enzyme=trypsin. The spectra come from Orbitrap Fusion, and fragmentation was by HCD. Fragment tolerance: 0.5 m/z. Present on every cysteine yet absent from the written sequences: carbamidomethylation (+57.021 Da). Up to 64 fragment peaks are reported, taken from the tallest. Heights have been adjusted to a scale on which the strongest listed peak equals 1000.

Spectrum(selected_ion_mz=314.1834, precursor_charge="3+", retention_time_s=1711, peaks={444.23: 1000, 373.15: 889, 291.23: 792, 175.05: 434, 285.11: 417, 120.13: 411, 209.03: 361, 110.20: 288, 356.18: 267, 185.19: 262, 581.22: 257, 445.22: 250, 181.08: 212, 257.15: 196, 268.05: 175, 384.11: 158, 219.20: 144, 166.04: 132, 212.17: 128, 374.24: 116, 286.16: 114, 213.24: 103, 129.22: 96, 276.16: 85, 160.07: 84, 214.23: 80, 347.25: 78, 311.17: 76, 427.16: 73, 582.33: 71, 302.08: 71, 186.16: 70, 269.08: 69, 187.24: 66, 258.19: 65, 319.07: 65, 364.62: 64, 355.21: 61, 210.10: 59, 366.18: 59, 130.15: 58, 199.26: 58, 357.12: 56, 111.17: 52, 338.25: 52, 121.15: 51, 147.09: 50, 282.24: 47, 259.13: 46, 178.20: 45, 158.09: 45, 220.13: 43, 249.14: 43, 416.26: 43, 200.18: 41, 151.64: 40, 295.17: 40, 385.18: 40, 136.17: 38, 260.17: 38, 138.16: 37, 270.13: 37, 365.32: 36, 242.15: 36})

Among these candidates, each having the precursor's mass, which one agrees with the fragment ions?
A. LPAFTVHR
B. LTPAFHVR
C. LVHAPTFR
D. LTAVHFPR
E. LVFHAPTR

Chosen: E (LVFHAPTR).

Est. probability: 99%
Annotation: {"120.13": "F immonium", "158.09": "y1-NH3", "175.05": "y1", "185.19": "a2", "249.14": "b4 2+", "276.16": "y2", "285.11": "b5 2+", "291.23": "y5 2+", "355.21": "y3-H2O", "364.62": "y6 2+", "373.15": "y3", "374.24": "y3 M+1", "384.11": "b7 2+", "444.23": "y4", "445.22": "y4 M+1", "581.22": "y5", "582.33": "y5 M+1"}